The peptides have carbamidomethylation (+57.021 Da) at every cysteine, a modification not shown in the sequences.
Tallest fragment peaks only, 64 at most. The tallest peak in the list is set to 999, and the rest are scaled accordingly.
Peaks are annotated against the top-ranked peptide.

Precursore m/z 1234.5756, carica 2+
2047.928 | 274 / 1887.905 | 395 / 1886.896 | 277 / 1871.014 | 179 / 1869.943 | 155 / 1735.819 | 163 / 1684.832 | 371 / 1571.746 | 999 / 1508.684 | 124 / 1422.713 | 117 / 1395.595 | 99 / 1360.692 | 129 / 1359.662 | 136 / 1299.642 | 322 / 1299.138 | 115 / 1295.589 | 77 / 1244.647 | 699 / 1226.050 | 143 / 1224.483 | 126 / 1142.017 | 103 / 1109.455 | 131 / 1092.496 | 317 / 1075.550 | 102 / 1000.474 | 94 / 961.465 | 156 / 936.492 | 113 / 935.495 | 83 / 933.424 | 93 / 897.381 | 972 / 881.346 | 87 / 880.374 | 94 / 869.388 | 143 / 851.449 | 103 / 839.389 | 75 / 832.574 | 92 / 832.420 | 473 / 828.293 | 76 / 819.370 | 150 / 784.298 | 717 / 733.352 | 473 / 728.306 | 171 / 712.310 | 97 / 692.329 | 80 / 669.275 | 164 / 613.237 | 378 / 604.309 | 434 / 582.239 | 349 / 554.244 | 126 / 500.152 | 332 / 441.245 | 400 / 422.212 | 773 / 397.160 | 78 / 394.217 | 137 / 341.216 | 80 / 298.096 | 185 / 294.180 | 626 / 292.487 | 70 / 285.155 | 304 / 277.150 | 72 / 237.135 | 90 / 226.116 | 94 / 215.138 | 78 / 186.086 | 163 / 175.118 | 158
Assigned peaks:
294.18: y(2)
441.25: y(3)
604.31: y(4)
733.35: y(5)
832.42: y(6)
961.47: y(7)
1244.65: y(10)
1359.66: y(11)
1571.75: y(13)
1684.83: y(14)
1886.90: y(16)
1092.50: y(18)^2
1142.02: y(19)^2
186.09: b(2)
285.16: b(3)
422.21: b(4)
582.24: b(5)
669.28: b(6)
784.30: b(7)
897.38: b(8)
1109.46: b(10)
1224.48: b(11)
277.15: y(2)-NH3
394.22: a(4)
554.24: a(5)
869.39: a(8)
1226.05: prec-NH3^2
237.14: internal VH
298.10: internal HC
397.16: internal VHC
500.15: internal HCSD
1887.91: y(16) isotope
Peptide call: NAVHCSDLPDDGLLEVEYFFK (almost certain)
Modified residues: only the fixed ones
Elemental formula: C111H162N26O36S
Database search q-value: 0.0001
Neutral mass: 2467.137 Da

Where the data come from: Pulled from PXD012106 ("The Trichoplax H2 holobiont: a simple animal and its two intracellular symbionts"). The specimen is from Trichoplax sp. H2. Sample conditions: material: whole animals. The enzyme used for digestion was trypsin. How were the spectra acquired? On Q Exactive, using HCD.